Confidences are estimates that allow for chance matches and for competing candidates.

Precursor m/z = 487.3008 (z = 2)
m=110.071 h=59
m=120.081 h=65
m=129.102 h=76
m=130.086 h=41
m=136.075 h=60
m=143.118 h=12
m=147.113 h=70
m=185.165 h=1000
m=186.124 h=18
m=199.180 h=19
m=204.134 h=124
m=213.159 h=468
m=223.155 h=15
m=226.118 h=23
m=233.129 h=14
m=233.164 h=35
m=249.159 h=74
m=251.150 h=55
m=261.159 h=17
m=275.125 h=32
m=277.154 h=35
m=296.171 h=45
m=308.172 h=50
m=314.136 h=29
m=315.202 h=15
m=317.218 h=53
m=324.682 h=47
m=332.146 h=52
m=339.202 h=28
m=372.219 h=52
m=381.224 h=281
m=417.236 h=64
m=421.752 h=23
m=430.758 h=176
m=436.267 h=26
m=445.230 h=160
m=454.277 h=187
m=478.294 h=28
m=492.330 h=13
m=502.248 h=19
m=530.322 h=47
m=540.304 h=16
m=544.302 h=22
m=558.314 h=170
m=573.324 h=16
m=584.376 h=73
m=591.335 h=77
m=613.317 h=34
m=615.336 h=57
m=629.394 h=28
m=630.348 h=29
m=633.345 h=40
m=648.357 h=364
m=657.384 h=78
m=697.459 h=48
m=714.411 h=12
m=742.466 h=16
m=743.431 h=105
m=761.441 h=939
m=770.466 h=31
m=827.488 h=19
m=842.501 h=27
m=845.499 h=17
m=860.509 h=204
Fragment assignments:
147.113,y1
204.134,y2
317.218,y3
454.277,y4
591.335,y5
296.171,y5++
648.357,y6
324.682,y6++
761.441,y7
381.224,y7++
860.509,y8
430.758,y8++
213.159,b2
657.384,b6
770.466,b7
827.488,b8
129.102,y1-H2O
130.086,y1-NH3
186.124,y2-H2O
436.267,y4-H2O
185.165,a2
742.466,a7
478.294,parent-H2O++
223.155,internal-HL-CO
251.150,internal-HL
275.125,internal-HH
308.172,internal-LGH
332.146,internal-GHH
445.230,internal-LGHH
110.071,immonium H
Possible sequences:
  IVLGHHLGK (confidence 0.99)
Elemental formula: C45H76N14O10 | Share of listed intensity explained: 78% | Bond coverage: 8 of 8 | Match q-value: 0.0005 | Neutral mass: 972.587 Da | Order not shown by the fragments: none

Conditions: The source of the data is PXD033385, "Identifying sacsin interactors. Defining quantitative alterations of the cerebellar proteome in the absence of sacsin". The study's record names Homo sapiens and Mus musculus. Sample conditions: strain: C57BL/6; material: cerebellum; genotype: wild type; extract: whole tissue lysate (8 M urea); method: Orbitrap Exploris 480. Peptides were produced with trypsin as the protease. The fragments were produced by HCD.